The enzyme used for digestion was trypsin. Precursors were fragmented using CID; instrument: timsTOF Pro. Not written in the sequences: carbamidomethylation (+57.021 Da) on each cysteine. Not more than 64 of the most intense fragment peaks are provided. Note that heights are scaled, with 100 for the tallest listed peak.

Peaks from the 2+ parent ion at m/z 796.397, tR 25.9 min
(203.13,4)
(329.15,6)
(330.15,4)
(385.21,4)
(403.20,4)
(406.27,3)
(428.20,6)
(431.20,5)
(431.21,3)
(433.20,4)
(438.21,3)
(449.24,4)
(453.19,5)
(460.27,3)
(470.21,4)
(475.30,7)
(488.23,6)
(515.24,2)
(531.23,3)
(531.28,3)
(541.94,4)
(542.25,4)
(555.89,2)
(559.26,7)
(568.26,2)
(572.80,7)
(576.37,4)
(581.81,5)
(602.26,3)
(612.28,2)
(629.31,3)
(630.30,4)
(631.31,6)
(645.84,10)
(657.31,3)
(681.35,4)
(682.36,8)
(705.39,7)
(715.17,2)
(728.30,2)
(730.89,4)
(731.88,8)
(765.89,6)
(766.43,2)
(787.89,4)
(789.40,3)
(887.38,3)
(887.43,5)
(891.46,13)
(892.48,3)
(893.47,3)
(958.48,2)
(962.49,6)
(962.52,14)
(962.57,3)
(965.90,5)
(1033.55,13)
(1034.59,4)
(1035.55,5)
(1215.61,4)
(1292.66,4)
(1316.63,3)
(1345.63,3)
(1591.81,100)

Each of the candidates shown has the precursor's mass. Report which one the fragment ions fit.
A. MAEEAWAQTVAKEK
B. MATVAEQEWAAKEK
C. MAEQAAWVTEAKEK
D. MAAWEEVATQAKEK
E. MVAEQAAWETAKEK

Option: E; peptide: MVAEQAAWETAKEK. Totals of matched b and y ions: 2 for A, 3 for B, 6 for C, 2 for D and 10 for E.

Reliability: 99%
Peak identities:
  403.20 a4
  431.20 b4
  475.30 y4
  559.26 b5
  572.80 y10-NH3^2
  612.28 b6-H2O
  630.30 b6
  681.35 y12^2
  705.39 y6
  730.89 y13^2
  787.89 p-NH3^2
  887.43 b8
  891.46 y7
  962.49 y8
  1033.55 y9
  1316.63 b12